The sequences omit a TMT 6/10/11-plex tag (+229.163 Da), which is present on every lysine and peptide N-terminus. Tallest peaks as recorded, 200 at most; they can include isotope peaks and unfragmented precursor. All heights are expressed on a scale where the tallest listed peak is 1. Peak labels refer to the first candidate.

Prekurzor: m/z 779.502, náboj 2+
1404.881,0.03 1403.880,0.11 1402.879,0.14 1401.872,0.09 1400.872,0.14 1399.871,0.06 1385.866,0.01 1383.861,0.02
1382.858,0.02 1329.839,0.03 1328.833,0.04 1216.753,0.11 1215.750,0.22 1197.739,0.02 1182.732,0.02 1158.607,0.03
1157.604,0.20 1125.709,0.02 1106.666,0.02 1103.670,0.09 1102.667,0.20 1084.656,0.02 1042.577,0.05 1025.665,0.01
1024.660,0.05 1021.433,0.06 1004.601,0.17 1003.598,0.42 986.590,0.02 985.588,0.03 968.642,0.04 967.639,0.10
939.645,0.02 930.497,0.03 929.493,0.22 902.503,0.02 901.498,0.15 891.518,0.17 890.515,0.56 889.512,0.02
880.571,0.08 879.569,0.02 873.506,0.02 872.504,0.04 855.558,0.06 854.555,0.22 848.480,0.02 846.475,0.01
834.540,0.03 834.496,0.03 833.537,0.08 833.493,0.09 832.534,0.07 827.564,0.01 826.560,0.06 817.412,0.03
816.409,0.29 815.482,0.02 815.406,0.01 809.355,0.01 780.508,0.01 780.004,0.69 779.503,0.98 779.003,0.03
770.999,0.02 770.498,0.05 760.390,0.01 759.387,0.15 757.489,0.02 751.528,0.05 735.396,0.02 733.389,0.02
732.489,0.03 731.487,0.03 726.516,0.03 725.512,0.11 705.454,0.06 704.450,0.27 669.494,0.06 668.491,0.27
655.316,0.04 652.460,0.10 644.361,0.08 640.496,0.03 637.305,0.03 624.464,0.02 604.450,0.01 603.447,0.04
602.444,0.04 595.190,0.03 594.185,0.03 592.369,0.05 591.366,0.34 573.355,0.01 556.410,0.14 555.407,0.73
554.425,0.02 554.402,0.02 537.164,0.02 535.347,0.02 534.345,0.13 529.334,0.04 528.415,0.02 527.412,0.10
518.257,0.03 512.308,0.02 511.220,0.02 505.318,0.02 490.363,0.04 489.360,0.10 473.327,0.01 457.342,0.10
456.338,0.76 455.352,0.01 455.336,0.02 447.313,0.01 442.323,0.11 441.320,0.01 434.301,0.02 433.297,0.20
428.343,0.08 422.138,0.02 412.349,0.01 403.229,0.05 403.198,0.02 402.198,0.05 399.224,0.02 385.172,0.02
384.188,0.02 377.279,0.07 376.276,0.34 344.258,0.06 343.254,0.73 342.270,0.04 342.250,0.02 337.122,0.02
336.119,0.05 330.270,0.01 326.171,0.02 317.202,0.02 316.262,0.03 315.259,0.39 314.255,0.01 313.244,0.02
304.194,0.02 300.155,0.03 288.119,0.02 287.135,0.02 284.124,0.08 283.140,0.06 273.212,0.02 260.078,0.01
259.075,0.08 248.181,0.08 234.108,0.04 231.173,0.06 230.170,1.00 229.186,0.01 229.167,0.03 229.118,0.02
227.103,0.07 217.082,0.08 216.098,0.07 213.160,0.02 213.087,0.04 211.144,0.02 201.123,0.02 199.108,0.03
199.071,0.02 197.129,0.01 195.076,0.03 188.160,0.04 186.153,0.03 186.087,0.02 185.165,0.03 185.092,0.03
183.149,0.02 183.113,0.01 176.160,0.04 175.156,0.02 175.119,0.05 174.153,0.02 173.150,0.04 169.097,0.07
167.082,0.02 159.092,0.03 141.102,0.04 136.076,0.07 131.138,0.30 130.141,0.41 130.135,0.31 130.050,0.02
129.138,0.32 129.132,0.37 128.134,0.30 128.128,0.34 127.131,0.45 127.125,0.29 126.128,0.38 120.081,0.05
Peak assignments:
mz,ion
376.28,y1 +K
433.30,y2 +G
534.35,y3 +T
591.37,y4 +G
704.45,y5 +L
833.49,y6 +E
890.52,y7 +G
1003.60,y8 +I
1102.67,y9 +V
1215.75,y10 +L
343.25,b1 +I
456.34,b2 +L
555.41,b3 +V
668.49,b4 +I
725.51,b5 +G
854.56,b6 +E
967.64,b7 +L
1024.66,b8 +G
1125.71,b9 +T
1182.73,b10 +G
573.36,y4-H2O
815.48,y6-H2O
872.50,y7-H2O
985.59,y8-H2O
1084.66,y9-H2O
1197.74,y10-H2O
315.26,a1
428.34,a2
527.41,a3
640.50,a4
826.56,a6
939.65,a7
770.50,prec-H2O²⁺
779.50,prec²⁺
185.17,internal LV-CO
213.16,internal LV
216.10,internal GTG
300.16,internal IGE
399.22,internal VIGE
230.17,whole tag
126.13,tag reporter
127.13,tag reporter
127.13,tag reporter
128.13,tag reporter
128.13,tag reporter
129.13,tag reporter
129.14,tag reporter
130.14,tag reporter
130.14,tag reporter
131.14,tag reporter
231.17,whole tag M+1
316.26,a1 M+1
344.26,b1 M+1
377.28,y1 M+1
434.30,y2 M+1
457.34,b2 M+1
528.42,a3 M+1
535.35,y3 M+1
556.41,b3 M+1
592.37,y4 M+1
669.49,b4 M+1
705.45,y5 M+1
726.52,b5 M+1
771.00,prec-H2O²⁺ M+1
780.00,prec²⁺ M+1
780.51,prec²⁺ M+2
827.56,a6 M+1
834.50,y6 M+1
855.56,b6 M+1
873.51,y7-H2O M+1
891.52,y7 M+1
968.64,b7 M+1
986.59,y8-H2O M+1
1004.60,y8 M+1
1025.67,b8 M+1
1103.67,y9 M+1
1216.75,y10 M+1
Top candidate: ILVIGELGTGK
ID confidence: high
Modifications: only the fixed ones
Bond coverage: 10 of 10
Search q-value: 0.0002
Observed mass: 1556.989 Da
Residues the ladder does not order: none

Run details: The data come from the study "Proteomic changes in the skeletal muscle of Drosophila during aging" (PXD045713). Sample: Drosophila melanogaster. Recorded for this sample: run type: fraction series; strain: w1118; material: thorax (skeletal muscle), male; mixed conditions: age 1 week and 8 weeks; fraction: 14. For digestion, trypsin was used. Fragmentation was carried out by HCD, with Orbitrap Fusion as the instrument.